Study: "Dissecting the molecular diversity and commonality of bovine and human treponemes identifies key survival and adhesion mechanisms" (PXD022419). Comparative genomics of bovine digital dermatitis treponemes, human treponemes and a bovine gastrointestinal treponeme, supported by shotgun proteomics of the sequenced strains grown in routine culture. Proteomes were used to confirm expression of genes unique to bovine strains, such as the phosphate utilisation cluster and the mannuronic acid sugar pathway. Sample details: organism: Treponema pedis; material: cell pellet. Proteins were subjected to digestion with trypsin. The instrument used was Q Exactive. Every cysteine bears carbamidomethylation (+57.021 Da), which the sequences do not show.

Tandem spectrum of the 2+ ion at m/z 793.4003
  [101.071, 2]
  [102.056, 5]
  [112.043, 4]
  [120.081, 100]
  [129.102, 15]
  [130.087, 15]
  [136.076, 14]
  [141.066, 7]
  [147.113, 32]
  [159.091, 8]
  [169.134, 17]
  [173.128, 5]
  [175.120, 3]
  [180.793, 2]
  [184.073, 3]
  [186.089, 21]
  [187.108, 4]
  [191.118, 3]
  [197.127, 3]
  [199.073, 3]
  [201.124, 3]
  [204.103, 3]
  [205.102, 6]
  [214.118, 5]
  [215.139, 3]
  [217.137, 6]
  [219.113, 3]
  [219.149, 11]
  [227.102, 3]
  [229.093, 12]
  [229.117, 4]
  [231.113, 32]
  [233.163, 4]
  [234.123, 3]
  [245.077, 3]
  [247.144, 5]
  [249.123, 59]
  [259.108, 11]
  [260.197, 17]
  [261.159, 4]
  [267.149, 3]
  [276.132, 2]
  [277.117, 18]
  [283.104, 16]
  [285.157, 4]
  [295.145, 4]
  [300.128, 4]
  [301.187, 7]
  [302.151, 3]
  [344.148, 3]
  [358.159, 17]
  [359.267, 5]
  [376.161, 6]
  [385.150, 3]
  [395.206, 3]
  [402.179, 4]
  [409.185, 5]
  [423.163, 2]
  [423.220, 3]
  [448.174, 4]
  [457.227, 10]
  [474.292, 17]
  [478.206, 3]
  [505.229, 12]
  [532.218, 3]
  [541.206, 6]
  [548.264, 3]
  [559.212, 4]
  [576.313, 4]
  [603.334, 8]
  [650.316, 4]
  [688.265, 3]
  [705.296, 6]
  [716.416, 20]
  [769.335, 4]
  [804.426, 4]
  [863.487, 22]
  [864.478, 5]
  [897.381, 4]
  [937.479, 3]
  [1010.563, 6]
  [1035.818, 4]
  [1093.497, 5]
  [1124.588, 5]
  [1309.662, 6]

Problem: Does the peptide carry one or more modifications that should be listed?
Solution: None to report.

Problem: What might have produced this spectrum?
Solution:
1) EFANNFFLEDVIK	99%

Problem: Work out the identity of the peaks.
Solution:
102.056 → a1
120.081 → F immonium
129.102 → y1-H2O
130.087 → y1-NH3
147.113 → y1
186.089 → internal AN
191.118 → internal FA-CO
219.113 → internal FA
229.093 → internal NN
233.163 → internal FL-CO
245.077 → internal ED
249.123 → a2
259.108 → b2-H2O
260.197 → y2
261.159 → internal FL
267.149 → internal FF-CO
277.117 → b2
295.145 → internal FF
300.128 → internal ANN
358.159 → internal LED
359.267 → y3
376.161 → internal NNF
409.185 → internal NFF
457.227 → internal LEDV
474.292 → y4
505.229 → internal FLED
559.212 → b5-NH3
603.334 → y5
705.296 → b6-H2O
716.416 → y6
863.487 → y7
1010.563 → y8
1124.588 → y9
1309.662 → y11

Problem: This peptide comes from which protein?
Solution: Uncharacterized protein (TPE_0668, S6A840, Treponema pedis), residues 28 to 40.